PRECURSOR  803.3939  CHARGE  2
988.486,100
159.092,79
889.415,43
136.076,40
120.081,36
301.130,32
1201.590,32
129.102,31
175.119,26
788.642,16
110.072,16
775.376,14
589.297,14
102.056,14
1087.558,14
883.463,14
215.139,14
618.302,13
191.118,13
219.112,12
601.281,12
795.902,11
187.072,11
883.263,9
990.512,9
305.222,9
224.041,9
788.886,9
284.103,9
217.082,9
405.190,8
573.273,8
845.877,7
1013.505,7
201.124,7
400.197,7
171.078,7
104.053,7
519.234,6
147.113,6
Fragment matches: 988.49 y8+, 159.09 Imm-W, 889.42 y7+, 120.08 Imm-F, 301.13 internal WN, 1201.59 y10+, 175.12 y1+, 775.38 y6+, 589.30 y5+, 102.06 Imm-E, 1087.56 y9+, 618.30 b5+, 191.12 a2+, 219.11 b2+, 601.28 b5-NH3+, 405.19 b3+, 400.20 internal WNV, 519.23 b4+
Candidates, best first:
#1 AFWNVVNWDEVAR, probability 99%
Mods: none | Formula: C75H104N20O20 | Monoisotopic mass: 1604.7736 Da | Precursor error: -0.2 ppm | Explained intensity: 64% | Bond coverage: 8 of 12 | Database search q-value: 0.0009 | Observed mass: 1604.773 Da | Order taken from the database: A1-F2, D9-A12

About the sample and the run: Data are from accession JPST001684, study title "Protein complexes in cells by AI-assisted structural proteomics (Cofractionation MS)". Sampled organism(s): Bacillus subtilis subsp. subtilis str. 168. Sample details: strain: 168. Enzymatic digestion was performed using trypsin. The instrument used was Q Exactive.